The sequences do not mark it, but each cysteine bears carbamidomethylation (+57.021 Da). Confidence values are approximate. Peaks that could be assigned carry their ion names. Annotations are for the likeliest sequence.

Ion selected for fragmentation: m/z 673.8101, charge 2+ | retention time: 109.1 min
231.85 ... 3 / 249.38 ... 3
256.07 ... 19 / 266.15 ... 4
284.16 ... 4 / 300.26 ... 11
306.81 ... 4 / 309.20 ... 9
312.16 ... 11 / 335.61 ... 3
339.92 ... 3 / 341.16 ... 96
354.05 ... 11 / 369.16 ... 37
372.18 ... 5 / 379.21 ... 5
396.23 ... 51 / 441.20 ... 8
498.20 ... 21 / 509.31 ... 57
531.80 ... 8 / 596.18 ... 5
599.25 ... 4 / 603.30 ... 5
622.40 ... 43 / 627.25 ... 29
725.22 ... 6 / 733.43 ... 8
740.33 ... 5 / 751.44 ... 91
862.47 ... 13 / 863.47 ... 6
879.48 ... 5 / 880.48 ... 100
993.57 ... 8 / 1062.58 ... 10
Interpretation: unknown
Precursor neutral mass: 1345.606 Da

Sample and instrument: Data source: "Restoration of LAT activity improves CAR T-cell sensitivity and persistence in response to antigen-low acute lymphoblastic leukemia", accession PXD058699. The sample under study is from Homo sapiens. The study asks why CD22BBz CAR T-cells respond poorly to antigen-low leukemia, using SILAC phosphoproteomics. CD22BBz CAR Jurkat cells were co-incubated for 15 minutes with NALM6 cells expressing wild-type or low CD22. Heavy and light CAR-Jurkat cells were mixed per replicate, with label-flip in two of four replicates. Sample details: strain: Jurkat (CD22BBz CAR clone) co-incubated with NALM6; material: cells; time: 15 min co-incubation; extract: phosphopeptides (TiO2 and Fe-NTA enrichment); fraction: high pH fraction 5. Protease used: trypsin. Run on Q Exactive HF-X, fragmented with HCD.